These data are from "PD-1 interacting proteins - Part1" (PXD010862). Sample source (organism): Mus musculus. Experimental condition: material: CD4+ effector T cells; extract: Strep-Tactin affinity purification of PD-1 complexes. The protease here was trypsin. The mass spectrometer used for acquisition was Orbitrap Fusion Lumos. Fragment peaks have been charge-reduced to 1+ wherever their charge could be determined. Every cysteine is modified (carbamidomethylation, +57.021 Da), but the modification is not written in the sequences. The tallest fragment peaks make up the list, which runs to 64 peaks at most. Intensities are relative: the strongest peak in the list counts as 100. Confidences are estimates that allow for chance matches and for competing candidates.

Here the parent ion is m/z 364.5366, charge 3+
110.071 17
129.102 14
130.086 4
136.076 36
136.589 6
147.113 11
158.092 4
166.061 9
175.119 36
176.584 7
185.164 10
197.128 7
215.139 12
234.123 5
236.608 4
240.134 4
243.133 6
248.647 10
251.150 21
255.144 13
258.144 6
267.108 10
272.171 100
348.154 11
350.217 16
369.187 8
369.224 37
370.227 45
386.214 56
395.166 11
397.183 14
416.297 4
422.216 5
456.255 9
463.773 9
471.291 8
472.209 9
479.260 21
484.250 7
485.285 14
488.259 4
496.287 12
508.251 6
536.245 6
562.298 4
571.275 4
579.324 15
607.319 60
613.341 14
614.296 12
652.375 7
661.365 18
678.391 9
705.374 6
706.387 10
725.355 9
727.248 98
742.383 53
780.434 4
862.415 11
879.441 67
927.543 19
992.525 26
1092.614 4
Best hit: VIHEQVNPR, 99%
Elemental formula: C47H78N16O14
Calculated mass: 1090.5883 Da
Error: -0.3 ppm
Backbone bonds with an ion: 8 of 8
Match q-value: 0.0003
Organism: Mus musculus
Precursor neutral mass: 1090.588 Da
Order not shown by the fragments: none
Explained peaks:
110.07: imm(H)
136.59: y2^2
158.09: y1-NH3
175.12: y1
185.16: a2
240.13: b4^2
251.15: int(IH)
255.14: y2-NH3
267.11: int(HE)
272.17: y2
350.22: b3
369.19: y3-NH3
386.21: y3
395.17: int(HEQ)
479.26: b4
485.29: y4
508.25: int(IHEQ)
579.32: a5
607.32: b5
613.34: y5
678.39: a6
706.39: b6
725.36: y6-NH3
742.38: y6
862.42: y7-NH3
879.44: y7
992.53: y8